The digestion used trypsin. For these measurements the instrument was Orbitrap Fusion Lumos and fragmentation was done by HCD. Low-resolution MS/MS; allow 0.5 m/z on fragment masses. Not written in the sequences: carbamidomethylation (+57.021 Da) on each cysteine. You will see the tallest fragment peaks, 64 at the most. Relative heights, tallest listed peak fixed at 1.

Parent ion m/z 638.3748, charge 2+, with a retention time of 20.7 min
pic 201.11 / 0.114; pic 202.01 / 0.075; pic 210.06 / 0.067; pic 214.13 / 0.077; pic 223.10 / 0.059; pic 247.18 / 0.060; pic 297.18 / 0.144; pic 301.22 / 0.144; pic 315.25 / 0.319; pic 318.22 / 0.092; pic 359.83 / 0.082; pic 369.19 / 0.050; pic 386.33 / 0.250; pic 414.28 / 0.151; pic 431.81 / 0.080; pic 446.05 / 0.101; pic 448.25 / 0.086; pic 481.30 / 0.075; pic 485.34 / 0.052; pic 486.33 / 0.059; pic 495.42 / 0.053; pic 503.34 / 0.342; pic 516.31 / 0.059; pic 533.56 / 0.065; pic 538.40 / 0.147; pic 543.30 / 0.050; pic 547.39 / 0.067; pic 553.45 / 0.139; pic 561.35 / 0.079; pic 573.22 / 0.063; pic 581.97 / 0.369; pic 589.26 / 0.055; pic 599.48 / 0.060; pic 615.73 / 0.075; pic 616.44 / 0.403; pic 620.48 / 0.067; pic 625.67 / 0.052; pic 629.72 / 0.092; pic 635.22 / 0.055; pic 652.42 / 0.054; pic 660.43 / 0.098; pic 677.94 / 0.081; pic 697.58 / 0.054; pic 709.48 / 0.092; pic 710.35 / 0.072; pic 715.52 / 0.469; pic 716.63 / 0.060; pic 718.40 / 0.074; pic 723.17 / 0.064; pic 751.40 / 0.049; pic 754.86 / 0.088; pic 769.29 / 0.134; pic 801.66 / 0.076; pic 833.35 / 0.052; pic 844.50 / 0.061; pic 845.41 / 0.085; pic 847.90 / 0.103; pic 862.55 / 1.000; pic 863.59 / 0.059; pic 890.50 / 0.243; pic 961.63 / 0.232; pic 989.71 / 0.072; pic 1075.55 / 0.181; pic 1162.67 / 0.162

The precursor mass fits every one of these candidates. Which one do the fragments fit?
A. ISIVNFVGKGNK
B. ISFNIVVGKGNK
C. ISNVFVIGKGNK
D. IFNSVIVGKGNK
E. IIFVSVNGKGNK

C, which is ISNVFVIGKGNK.

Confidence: 99%
Ions assigned:
y8 862.55
y7 715.52
y6 616.44
y11 2+ 581.97
y5 503.34
b3 315.25
a4 386.33
y9 961.63
y10 1075.55
y11 1162.67
b4 414.28
y10 2+ 538.40
b3-H2O 297.18
y3-NH3 301.22
b2 201.11
b6 660.43
y3 318.22
p-H2O 2+ 629.72
y8 2+ 431.81
b5 561.35
y9 2+ 481.30
y8-H2O 844.50
y6-NH3 599.48
y7 isotope 716.63
y5-NH3 486.33
y8 isotope 863.59
y5-H2O 485.34
b5-H2O 543.30